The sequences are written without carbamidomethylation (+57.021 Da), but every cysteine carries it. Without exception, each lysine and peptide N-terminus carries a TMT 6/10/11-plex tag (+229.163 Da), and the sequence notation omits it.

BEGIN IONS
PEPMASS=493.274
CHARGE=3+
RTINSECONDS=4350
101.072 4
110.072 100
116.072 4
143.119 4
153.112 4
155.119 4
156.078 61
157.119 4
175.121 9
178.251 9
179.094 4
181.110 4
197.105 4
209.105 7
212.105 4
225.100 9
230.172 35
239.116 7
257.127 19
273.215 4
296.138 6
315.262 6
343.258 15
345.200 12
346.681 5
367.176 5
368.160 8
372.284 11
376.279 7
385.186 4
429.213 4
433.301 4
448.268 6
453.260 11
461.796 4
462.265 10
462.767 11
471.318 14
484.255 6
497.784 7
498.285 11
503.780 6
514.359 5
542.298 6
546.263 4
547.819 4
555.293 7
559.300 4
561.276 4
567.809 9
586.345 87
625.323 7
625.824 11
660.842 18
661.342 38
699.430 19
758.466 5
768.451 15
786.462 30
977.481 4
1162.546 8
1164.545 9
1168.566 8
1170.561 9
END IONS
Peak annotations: y1 at 156.078; y2 at 257.127; y3 at 385.186; y4 at 484.255; y5 at 555.293; y6++ at 346.681; b1 at 343.258; b2 at 471.318; b3 at 586.345; b4 at 699.430; b5 at 786.462; b6++ at 462.265; b7++ at 497.784; y2-H2O at 239.116; y3-H2O at 367.176; y3-NH3 at 368.160; b5-H2O at 768.451; b6-H2O++ at 453.260; a1 at 315.262; a5 at 758.466; int HA-CO at 181.110; int SH-CO at 197.105; int HA at 209.105; int SH at 225.100; int SHA at 296.138; Imm-Q at 101.072; Imm-H at 110.072; intact tag at 230.172; b6++ isotope at 462.767
Call: LQDISHAVQTH
Estimated confidence: almost certain, 99%
Modified residues: only the fixed ones; Chemical formula: C61[13C]4H105N18[15N]O20; Bonds covered: 10 of 10; Taxon: Desulfitobacterium hafniense; Cleavage: one end was not made by the enzyme; Order not shown by the fragments: none

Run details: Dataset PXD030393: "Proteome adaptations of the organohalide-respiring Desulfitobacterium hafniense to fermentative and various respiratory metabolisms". The specimen is from Desulfitobacterium hafniense DCB-2. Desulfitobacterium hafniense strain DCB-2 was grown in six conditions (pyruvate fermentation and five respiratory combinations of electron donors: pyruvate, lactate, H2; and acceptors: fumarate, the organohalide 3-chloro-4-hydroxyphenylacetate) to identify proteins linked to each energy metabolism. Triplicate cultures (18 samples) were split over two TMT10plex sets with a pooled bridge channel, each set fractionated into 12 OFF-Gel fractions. Recorded for this sample: strain: DCB-2; material: cells; extract: OFF-Gel peptide fraction; fraction: 08. For digestion, trypsin was used. Instrument: Orbitrap Fusion Lumos; fragmentation: HCD.